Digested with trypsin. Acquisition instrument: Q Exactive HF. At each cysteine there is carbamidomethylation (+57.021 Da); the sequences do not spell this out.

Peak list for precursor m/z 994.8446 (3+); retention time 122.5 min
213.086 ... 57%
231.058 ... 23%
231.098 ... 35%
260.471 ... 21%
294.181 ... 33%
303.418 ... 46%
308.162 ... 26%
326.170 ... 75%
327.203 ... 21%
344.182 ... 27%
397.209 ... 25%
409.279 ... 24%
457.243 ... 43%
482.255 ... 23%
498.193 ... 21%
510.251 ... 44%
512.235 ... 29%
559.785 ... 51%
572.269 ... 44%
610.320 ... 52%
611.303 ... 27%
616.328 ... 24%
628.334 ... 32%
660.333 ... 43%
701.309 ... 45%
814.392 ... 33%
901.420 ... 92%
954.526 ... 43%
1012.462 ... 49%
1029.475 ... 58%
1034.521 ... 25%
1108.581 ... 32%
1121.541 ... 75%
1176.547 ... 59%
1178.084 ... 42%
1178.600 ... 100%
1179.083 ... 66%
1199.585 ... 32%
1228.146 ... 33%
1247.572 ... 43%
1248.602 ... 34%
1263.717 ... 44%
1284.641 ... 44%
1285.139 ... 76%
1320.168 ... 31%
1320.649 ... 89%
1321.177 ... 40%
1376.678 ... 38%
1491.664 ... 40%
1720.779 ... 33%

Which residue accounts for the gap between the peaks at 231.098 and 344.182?
The gap comes to 113.084. The residue that fits is leucine or isoleucine (L/I), residue mass 113.084.

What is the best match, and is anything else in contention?
  ETIANVLGRPLVLDDEAFQSIEDYFK, probability 0.99

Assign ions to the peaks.
y7: 901.420
y22++ isotope: 1285.139
y19++: 1121.541
b3-H2O: 326.170
y9: 1176.547
y8: 1029.475
b2-H2O: 213.086
b6-H2O: 610.320
y8-NH3: 1012.462
y5: 701.309
y22++: 1284.641
y4: 572.269
b12: 1263.717
y3: 457.243
y10: 1247.572
b9: 954.526
y20++: 1178.084
y12: 1491.664
y24++: 1376.678
b2: 231.098
y2: 294.181
y6: 814.392
b6: 628.334
y23++: 1320.168
b5-NH3: 512.235
b6-NH3: 611.303
b3: 344.182
b4-H2O: 397.209
internal DD: 231.058

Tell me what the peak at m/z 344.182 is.
For m/z 344.182, the assignment is b3: the first 3 residues (ETI), charge 1+.

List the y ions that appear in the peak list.
y2, y3, y4, y5, y6, y7, y8, y9, y10, y12, y19, y20, y22, y23 and y24.

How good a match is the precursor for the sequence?
Computed m/z 994.8413, giving +3.3 ppm error.